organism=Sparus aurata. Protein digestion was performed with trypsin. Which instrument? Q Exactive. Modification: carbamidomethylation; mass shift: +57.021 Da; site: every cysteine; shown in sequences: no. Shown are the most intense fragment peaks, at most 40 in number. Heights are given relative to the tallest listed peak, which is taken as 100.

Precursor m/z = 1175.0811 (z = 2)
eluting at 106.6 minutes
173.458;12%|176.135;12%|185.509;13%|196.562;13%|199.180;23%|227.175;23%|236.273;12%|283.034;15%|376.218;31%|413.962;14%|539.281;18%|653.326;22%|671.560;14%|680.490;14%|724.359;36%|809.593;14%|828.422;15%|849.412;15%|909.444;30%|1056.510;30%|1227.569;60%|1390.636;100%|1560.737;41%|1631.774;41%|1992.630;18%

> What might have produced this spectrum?
1) IIMTTSAAGIYGNFGQANYSAAK	99%

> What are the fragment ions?
y4 376.218; y5 539.281; y6 653.326; y7 724.359; y9 909.444; y10 1056.510; y12 1227.569; y13 1390.636; y15 1560.737; y16 1631.774; b2 227.175; b9-H2O 828.422; a2 199.180

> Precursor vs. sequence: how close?
A theoretical m/z of 1175.0808 puts the error at +0.2 ppm.

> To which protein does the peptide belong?
Peroxisomal multifunctional enzyme type 2 (HSD17B4, A0A671UV56), residues 144 to 166.

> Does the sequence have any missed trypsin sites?
There are none.

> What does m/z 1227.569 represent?
The peak at m/z 1227.569 comes from y12, that is, the last 12 residues (GNFGQANYSAAK), charge 1+.